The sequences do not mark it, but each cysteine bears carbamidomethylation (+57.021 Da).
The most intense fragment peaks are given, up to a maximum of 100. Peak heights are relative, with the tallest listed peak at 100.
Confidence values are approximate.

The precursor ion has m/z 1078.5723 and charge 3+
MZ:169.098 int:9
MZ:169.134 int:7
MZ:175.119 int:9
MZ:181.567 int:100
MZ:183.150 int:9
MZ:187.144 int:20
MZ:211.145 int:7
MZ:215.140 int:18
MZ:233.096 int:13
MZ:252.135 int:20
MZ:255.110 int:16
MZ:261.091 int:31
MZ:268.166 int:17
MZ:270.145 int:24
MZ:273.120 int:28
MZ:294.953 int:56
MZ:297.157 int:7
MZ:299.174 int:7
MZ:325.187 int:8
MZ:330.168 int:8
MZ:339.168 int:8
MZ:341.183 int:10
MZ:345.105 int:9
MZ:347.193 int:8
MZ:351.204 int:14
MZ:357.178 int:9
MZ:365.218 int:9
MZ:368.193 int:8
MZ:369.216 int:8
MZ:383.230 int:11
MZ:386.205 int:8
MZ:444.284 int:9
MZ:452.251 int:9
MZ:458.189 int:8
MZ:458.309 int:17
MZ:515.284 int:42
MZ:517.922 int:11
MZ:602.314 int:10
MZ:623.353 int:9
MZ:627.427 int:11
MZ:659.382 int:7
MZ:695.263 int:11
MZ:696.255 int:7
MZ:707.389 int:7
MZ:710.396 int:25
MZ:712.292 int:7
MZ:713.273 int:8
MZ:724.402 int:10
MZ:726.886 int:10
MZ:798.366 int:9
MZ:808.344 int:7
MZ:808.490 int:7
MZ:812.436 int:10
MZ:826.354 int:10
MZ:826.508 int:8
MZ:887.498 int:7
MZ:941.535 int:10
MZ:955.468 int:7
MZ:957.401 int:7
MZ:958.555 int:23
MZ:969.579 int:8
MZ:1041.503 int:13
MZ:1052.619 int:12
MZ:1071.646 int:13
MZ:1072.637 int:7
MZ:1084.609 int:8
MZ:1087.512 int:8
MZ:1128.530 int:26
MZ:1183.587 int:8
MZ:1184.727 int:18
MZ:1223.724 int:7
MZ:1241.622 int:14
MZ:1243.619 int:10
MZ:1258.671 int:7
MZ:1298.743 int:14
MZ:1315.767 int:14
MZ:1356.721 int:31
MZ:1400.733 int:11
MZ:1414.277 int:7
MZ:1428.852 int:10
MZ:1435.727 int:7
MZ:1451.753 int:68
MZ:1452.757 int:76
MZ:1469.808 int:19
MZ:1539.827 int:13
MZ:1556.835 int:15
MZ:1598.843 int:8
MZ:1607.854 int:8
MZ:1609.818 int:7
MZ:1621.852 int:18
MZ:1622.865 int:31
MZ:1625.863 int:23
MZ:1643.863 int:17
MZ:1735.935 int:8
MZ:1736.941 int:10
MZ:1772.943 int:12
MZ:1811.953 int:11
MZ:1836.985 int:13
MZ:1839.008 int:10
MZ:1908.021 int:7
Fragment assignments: 175.119: y_1 +R, 458.309: y_4 +VIA, 710.396: y_6 +HD, 1041.503: y_9 +SED, 1128.530: y_10 +S, 1241.622: y_11 +L, 1451.753: y_13 +PI, 1621.852: y_14 +K(ac), 261.091: b_2 +ME, 233.096: a_2, 1452.757: y_13 13C, 1622.865: y_14 13C
ID: MEFPGLTPVQQK(ac)TIK(ac)PILSSEDHDVIAR, 35%
Measured neutral mass: 3232.695 Da

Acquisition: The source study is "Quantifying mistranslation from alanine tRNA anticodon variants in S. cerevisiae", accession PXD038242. The sample originates from Saccharomyces cerevisiae. Protease for the digest: trypsin. Spectra were acquired by HCD fragmentation; the instrument was Orbitrap Eclipse.